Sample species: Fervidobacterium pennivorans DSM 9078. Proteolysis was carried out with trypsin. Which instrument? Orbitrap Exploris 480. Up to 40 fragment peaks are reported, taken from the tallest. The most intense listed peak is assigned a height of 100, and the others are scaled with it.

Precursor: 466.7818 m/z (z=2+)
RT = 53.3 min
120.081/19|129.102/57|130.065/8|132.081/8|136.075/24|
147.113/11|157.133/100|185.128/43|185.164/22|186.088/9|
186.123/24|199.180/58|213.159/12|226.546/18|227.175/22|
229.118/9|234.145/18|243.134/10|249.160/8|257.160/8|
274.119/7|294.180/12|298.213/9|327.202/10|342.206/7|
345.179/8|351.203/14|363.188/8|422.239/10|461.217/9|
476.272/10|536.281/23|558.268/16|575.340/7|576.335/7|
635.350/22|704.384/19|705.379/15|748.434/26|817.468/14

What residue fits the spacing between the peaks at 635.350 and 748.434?
Difference 113.084, in line with leucine or isoleucine (L/I) (residue mass 113.084).

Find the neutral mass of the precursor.
The neutral mass is 931.549 Da, from (m/z − 1.00728) × 2.

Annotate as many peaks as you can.
y2: 294.180
y3: 351.203
y4: 422.239
y5: 536.281
y6: 635.350
y7: 748.434
b2: 185.128
b3: 298.213
a2: 157.133
int. AGK: 257.160
int. IVN: 327.202
immonium F: 120.081

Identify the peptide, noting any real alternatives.
AIIVNAGKF
Chance of being right: 0.99
Other possibilities: n/a

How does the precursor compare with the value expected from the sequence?
m/z calculated: 466.7818. Resulting error: -0.1 ppm.

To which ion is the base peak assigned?
The signal at m/z 157.133 is annotated a2: the first 2 residues (AI), charge 1+, minus CO.

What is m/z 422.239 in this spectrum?
Ion y4 is the peak at m/z 422.239: the last 4 residues (AGKF), charge 1+.

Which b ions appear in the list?
b2 and b3.